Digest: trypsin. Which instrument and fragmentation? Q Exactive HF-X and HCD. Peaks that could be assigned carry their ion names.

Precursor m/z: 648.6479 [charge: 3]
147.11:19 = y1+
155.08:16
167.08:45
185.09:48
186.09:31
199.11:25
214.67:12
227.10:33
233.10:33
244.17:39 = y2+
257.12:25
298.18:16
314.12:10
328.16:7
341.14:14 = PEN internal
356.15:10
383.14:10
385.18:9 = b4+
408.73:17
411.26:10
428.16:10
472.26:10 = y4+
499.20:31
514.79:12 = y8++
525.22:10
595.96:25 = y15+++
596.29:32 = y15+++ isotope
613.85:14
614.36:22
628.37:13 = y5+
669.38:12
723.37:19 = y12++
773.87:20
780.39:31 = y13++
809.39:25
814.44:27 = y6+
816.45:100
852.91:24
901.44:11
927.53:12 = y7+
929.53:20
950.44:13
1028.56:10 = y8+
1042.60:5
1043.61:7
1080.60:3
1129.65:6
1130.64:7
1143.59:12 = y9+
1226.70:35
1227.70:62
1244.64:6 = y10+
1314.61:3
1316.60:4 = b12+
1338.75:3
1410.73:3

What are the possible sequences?
TGPENSNTDTLWRPMPK [0.99]
Probable co-eluting peptide: EMANAAQPSLLPEESVKK (3+, m/z 648.00): y7+ 816.45, y8+ 929.53, y10+ 1129.65, y11+ 1226.70